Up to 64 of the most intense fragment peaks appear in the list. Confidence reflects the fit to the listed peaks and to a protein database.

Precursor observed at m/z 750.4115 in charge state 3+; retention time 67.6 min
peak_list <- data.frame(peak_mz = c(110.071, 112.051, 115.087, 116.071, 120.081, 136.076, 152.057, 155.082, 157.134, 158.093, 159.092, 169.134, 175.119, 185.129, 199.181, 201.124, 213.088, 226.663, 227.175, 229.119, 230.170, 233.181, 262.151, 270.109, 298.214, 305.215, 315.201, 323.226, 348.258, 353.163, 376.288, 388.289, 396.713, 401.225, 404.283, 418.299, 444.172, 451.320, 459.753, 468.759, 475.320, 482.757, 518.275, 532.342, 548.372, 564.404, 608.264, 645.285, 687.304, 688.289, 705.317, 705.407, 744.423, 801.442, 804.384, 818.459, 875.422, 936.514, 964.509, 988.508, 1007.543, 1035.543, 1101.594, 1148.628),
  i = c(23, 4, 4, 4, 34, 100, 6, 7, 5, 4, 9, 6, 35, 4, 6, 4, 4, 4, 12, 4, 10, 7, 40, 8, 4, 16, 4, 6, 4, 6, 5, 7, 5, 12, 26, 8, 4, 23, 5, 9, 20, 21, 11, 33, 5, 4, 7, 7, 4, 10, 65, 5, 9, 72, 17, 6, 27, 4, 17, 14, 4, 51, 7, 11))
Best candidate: [TMTpro]-VAGPN[Deamidated]GYAILLAVPGSSDSR
Confidence: confident, 98%
From protein: RNA-binding protein 15 (RBM15, Q96T37); Residues: 851-870; Organism: Homo sapiens; Neutral mass: 2248.213 Da; Order taken from the database: P4-N5, G15-D18
What each peak is: 136.076 (imm. Y), 155.082 (internal GP), 157.134 (internal AI-CO), 158.093 (y1-NH3), 175.119 (y1), 185.129 (internal AI), 199.181 (internal IL-CO), 213.088 (internal PN[Deamidated]), 227.175 (internal IL), 262.151 (y2), 270.109 (internal GPN[Deamidated]), 298.214 (internal AIL), 305.215 (cleaved tag), 353.163 (y7^2+), 376.288 (a1), 404.283 (b1), 444.172 (internal PGSSD), 475.320 (b2), 532.342 (b3), 608.264 (y6), 687.304 (y7-H2O), 688.289 (y7-NH3), 705.317 (y7), 744.423 (b5), 801.442 (b6), 804.384 (y8), 875.422 (y9), 936.514 (a7), 964.509 (b7), 988.508 (y10), 1007.543 (a8), 1035.543 (b8), 1101.594 (y11), 1148.628 (b9)

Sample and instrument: The biological source of the sample is Homo sapiens. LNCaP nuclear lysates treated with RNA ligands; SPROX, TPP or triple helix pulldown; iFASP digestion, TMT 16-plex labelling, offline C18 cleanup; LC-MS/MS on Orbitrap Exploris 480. Recorded for this sample: strain: LNCaP; material: nuclear lysate. enzyme=trypsin. The fragmentation method was HCD, and the measurements were made on Orbitrap Exploris 480.